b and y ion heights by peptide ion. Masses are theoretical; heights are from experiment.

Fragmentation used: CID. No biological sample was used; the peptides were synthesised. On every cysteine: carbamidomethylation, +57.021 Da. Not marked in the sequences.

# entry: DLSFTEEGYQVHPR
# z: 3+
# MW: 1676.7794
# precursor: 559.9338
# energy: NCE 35
mz,rel_int,label
175.12,1,y1
205.12,1,y3 2+
229.12,7,b2
254.65,1,y4 2+
272.17,1,y2
316.15,3,b3
318.68,1,y5 2+
400.21,1,y6 2+
409.23,1,y3
428.72,2,y7 2+
463.22,1,b4
493.25,4,y8 2+
508.30,1,y4
564.27,1,b5
608.29,10,y10 2+
636.36,1,y5
681.83,20,y11 2+
693.31,1,b6
703.81,1,b12 2+
725.34,100,y12 2+
781.88,1,y13 2+
799.42,1,y6
822.35,1,b7
856.44,1,y7
879.37,1,b8
985.48,1,y8
1042.44,1,b9
1114.53,1,y9

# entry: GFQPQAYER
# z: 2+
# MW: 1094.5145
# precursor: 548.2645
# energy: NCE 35
mz,rel_int,label
175.12,1,y1
205.10,8,b2
304.16,3,y2
333.16,21,b3
382.19,2,y6 2+
430.21,1,b4
446.22,27,y7 2+
467.22,4,y3
519.75,1,y8 2+
538.26,3,y4
558.27,1,b5
629.30,2,b6
666.32,1,y5
763.37,100,y6
792.37,2,b7
891.43,4,y7
921.41,1,b8

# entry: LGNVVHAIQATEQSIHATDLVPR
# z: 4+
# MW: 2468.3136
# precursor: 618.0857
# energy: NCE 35
mz,rel_int,label
175.12,1,y1
186.12,1,y3 2+
272.17,10,y2
285.16,8,b3
300.18,1,y5 2+
303.50,4,y8 3+
341.20,1,y9 3+
346.20,1,b7 2+
350.70,1,y6 2+
370.21,3,y10 3+
371.24,9,y3
384.22,7,b4
386.22,2,y7 2+
402.74,6,b8 2+
412.89,1,y11 3+
454.75,9,y8 2+
455.91,7,y12 3+
466.77,24,b9 2+
483.29,6,b5
484.32,12,y4
489.59,22,y13 3+
502.29,16,b10 2+
511.29,12,y9 2+
513.27,7,y14 3+
552.81,30,b11 2+
554.81,17,y10 2+
555.96,35,y15 3+
590.65,26,b17 3+
593.65,11,y16 3+
599.35,27,y5
620.35,1,b6
624.33,1,b18 3+
663.02,24,y18 3+
681.36,5,b13 2+
683.36,60,y12 2+
691.39,13,b7
696.04,62,y19 3+
700.37,20,b20 3+
700.40,20,y6
724.88,17,b14 2+
729.06,31,y20 3+
733.88,72,y13 2+
765.74,5,b22 3+
767.08,100,y21 3+
769.40,74,y14 2+
771.44,11,y7
781.42,7,b15 2+
804.47,28,b8
833.43,56,y15 2+
849.95,7,b16 2+
885.47,3,b17 2+
908.49,8,y8
925.49,6,y17 2+
932.53,5,b9
935.99,3,b18 2+
993.51,15,b19 2+
1003.57,5,b10
1021.58,5,y9
1043.56,1,y19 2+
1050.05,1,b20 2+
1104.62,2,b11
1108.61,1,y10
1178.62,1,y22 2+
1233.66,1,b12
1236.67,1,y11